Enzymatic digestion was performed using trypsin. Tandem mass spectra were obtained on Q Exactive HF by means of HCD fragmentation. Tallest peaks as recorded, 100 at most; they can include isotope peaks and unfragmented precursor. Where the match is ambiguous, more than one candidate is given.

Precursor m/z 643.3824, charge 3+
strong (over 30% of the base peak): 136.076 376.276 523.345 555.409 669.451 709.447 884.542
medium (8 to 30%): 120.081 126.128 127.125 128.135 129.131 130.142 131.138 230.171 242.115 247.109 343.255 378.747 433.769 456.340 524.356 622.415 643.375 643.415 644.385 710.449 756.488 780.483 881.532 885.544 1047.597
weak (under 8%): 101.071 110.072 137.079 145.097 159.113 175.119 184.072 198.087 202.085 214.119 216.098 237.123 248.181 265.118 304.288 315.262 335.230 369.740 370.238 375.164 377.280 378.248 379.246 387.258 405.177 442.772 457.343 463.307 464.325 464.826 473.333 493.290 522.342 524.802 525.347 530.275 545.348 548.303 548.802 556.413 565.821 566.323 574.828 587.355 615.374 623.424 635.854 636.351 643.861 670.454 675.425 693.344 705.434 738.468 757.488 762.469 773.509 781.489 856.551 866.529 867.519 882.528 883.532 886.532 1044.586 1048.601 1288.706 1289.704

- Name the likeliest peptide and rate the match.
  [TMT6plex]-ILVNSQYTASVFK[TMT6plex]
Assignment confidence: 99%

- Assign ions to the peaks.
  101.071 imm. Q, 120.081 imm. F, 126.128 reporter, 127.125 reporter, 128.135 reporter, 129.131 reporter, 130.142 reporter, 131.138 reporter, 136.076 imm. Y, 137.079 imm. Y isotope, 184.072 int(NS-H2O), 198.087 int(SQ-H2O), 202.085 int(NS), 214.119 int(VN), 216.098 int(SQ), 230.171 whole tag, 237.123 int(YT-CO), 247.109 int(YT-H2O), 265.118 int(YT), 315.262 a1, 343.255 b1, 376.276 y1, 377.280 y1 isotope, 456.340 b2, 457.343 b2 isotope, 523.345 y2, 555.409 b3, 556.413 b3 isotope, 622.415 y3, 623.424 y3 isotope, 669.451 b4, 670.454 b4 isotope, 709.447 y4, 710.449 y4 isotope, 738.468 b5-H2O, 756.488 b5, 757.488 b5 isotope, 762.469 y5-H2O, 780.483 y5, 781.489 y5 isotope, 856.551 a6, 866.529 b6-H2O, 867.519 b6-NH3, 881.532 y6, 882.528 y6 isotope, 883.532 y6 2nd isotope, 884.542 b6, 885.544 b6 isotope, 1044.586 y7, 1047.597 b7, 1048.601 b7 isotope, 1288.706 b10-H2O, 1289.704 b10-H2O isotope

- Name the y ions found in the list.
  y1, y2, y3, y4, y5, y6 and y7.

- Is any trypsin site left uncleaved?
  No.

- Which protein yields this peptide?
  Alpha-1,3/1,6-mannosyltransferase ALG2 (Alg2, A6KJG8), residues 173 to 185.